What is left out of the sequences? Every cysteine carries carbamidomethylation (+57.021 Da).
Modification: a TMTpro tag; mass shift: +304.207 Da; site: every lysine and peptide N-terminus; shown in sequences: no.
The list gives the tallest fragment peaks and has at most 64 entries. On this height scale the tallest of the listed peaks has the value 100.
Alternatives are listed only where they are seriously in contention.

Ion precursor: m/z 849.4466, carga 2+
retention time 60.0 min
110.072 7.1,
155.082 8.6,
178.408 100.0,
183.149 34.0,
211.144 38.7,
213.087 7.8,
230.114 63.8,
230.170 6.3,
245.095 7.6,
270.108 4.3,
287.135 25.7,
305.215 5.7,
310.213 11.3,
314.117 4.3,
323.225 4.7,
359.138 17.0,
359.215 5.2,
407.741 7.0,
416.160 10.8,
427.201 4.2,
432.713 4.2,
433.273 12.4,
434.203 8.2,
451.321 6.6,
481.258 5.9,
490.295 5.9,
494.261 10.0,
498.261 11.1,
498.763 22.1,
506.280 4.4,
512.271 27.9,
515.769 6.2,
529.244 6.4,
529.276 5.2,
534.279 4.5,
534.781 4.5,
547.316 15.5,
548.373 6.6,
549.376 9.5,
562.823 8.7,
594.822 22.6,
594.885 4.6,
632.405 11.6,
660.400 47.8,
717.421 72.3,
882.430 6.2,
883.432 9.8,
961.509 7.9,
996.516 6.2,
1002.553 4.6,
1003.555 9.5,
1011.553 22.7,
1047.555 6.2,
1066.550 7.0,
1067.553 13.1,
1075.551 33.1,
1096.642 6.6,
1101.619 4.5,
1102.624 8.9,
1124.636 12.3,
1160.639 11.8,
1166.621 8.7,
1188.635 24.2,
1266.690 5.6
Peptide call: M[Oxidation]TNTNLAVVFGPN
Probability: 85%
Competing matches: something unlisted (15%)
PTMs: oxidation on M1 | Elemental formula: C68[13C]7H121N17[15N]2O23S | Error: +0.4 ppm | Explained intensity: 15% | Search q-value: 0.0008 | Species: Homo sapiens | Precursor neutral mass: 1696.879 Da | Specificity: one end was not made by the enzyme
Fragment annotation: 213.087 [y2-NH3], 230.114 [y2], 270.108 [y3-NH3], 287.135 [y3], 305.215 [intact tag], 434.203 [y4], 882.430 [b5], 1002.553 [b7-CH4SO], 1066.550 [b7], 1101.619 [b8-CH4SO]

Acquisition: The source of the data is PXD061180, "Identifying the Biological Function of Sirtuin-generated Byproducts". Sample origin: Homo sapiens. Protease used: trypsin. Fragment spectra were generated by HCD and measured on Orbitrap Fusion Lumos.